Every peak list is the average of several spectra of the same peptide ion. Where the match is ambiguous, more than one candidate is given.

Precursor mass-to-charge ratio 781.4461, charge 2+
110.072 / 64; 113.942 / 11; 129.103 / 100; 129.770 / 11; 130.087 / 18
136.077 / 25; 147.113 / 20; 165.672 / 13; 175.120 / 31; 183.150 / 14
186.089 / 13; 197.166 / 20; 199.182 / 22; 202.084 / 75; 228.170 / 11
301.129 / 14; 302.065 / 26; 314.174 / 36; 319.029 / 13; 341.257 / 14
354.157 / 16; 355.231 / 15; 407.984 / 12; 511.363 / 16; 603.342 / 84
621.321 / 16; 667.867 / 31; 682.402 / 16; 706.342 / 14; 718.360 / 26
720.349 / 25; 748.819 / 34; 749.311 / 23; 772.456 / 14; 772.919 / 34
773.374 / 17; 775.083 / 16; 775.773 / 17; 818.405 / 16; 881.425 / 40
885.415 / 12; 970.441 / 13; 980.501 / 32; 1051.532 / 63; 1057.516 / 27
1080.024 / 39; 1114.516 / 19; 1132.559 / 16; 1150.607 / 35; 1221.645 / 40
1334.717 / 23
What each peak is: 603.342: y4, 110.072: imm. H, 1051.532: y8, 1221.645: y10, 881.425: y6, 1150.607: y9, 980.501: y7, 175.120: y1, 667.867: y11²⁺, 718.360: y5, 136.077: imm. Y, 1334.717: y11, 511.363: b5, 355.231: int. LAVA, 341.257: b3, 301.129: int. HY, 228.170: b2
Best candidate: KVLAVAVYN[Deamidated]HYKR, secure
Mods: deamidation on N9
Formula: C73H116N20O18
Calculated mass: 1560.8776 Da
Explained intensity: 42%
Backbone bonds with an ion: 9 of 12
Protein match: ATP-dependent Clp protease ATP-binding subunit ClpX (clpX, P0A6H1)
Location: 86-98
Taxon: Escherichia coli

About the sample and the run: The sample derives from Escherichia coli. Precursors were fragmented using HCD.